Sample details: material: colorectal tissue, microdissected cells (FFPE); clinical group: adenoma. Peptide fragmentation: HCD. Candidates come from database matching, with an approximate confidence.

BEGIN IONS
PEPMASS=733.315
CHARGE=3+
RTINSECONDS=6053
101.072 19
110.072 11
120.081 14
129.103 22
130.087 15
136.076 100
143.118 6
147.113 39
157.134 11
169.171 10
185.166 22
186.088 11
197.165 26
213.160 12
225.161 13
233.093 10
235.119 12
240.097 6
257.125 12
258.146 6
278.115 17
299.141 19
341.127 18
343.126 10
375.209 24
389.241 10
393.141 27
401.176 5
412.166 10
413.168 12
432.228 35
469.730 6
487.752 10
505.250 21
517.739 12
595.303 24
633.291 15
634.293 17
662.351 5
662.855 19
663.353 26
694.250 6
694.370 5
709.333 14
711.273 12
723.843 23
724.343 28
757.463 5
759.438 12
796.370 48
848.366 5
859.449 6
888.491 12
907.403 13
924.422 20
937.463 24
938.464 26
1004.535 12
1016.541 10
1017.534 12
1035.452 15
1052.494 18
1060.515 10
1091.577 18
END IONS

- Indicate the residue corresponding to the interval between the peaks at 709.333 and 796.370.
  The interval measures 87.037 and matches serine (S), residue mass 87.032.

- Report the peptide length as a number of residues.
  Residues: 19.

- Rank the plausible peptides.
  YNDFGNYSGQQQSNYGPMK - 99%

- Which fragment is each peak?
  101.072 imm(Q) | 120.081 imm(F) | 129.103 y(1)-H2O | 130.087 y(1)-NH3 | 136.076 imm(Y) | 147.113 y(1) | 186.088 int. GQ | 257.125 int. QQ | 278.115 b(2) | 375.209 y(3) | 393.141 b(3) | 432.228 y(4) | 517.739 y(9)-H2O++ | 595.303 y(5) | 694.250 b(6)-NH3 | 709.333 y(6) | 711.273 b(6) | 796.370 y(7) | 907.403 y(8)-NH3 | 924.422 y(8) | 1035.452 y(9)-NH3 | 1052.494 y(9)

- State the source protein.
  Heterogeneous nuclear ribonucleoprotein A3 (HNRNPA3, P51991), residues 329 to 347.

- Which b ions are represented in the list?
  b2, b3 and b6.

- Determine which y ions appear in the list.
  y1, y3, y4, y5, y6, y7, y8 and y9.